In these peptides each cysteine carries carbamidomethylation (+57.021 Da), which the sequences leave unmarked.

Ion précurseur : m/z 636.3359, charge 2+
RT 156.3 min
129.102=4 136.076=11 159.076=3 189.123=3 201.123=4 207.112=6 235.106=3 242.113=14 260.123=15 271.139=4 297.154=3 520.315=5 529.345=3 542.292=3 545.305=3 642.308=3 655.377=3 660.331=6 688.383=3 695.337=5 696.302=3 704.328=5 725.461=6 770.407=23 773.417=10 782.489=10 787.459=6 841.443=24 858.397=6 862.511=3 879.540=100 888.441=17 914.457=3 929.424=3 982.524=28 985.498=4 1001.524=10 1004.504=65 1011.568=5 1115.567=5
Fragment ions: 888.441 -> y8; 1001.524 -> y9; 773.417 -> y7; 660.331 -> y6; 1115.567 -> y10; 271.139 -> b3; 129.102 -> a2; 545.305 -> y5
Peptide candidates:
1. GVNLDLDADALR	good, 90%
Theoretical neutral mass: 1270.6517 Da; Error: +4.3 ppm; Backbone bonds with an ion: 6 of 11; Source protein: Anthranilate phosphoribosyltransferase (trpD, A0A0V8RT99); Protein's organism: Schaalia odontolytica; Cleavage: one end was not made by the enzyme; Order taken from the database: G1-V2, A8-R12

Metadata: Sample species: Schaalia odontolytica. Conditions of this sample: material: cell wall; medium: brain heart infusion (BHI) broth; time: 24 h growth; extract: mutanolysin-released cell wall proteins. Enzyme: trypsin. Data acquired on Orbitrap Fusion.